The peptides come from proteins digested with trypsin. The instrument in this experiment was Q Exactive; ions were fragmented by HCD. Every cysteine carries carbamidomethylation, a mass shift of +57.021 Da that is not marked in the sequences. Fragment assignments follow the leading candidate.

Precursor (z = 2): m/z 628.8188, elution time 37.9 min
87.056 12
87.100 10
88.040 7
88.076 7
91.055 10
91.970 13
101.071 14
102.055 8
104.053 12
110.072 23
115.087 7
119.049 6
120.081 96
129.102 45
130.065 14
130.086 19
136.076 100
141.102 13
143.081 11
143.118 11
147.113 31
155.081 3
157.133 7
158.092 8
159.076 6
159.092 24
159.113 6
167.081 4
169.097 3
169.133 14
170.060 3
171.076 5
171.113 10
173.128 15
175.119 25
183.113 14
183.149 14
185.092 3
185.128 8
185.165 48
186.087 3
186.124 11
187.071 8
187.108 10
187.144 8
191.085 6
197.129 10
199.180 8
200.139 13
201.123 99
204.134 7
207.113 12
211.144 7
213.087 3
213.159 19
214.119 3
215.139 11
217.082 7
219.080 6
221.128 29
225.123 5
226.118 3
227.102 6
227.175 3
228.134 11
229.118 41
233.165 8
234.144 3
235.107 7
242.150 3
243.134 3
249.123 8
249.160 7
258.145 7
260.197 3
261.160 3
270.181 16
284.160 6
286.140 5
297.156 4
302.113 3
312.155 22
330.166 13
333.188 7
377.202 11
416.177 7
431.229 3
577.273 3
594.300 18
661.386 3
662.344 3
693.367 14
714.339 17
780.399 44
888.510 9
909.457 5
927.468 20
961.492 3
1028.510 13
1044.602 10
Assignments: 175.12 y1; 333.19 y3; 594.30 y5; 693.37 y6; 780.40 y7; 927.47 y8; 1028.51 y9; 229.12 b2; 330.17 b3; 158.09 y1-NH3; 577.27 y5-NH3; 909.46 y8-H2O; 312.16 b3-H2O; 88.04 a1; 201.12 a2; 87.06 immonium N; 120.08 immonium F
Plausible peptides:
#1 DLTFSVNFGTR [99%]
Modifications: none; Elemental formula: C56H85N15O18; Calculated monoisotopic mass: 1255.6197 Da; Precursor error: +2.7 ppm; Share of listed intensity explained: 33%; Precursor neutral mass: 1255.623 Da; Residues whose order the peaks leave open: D1-L2, N7-F8, G9-T10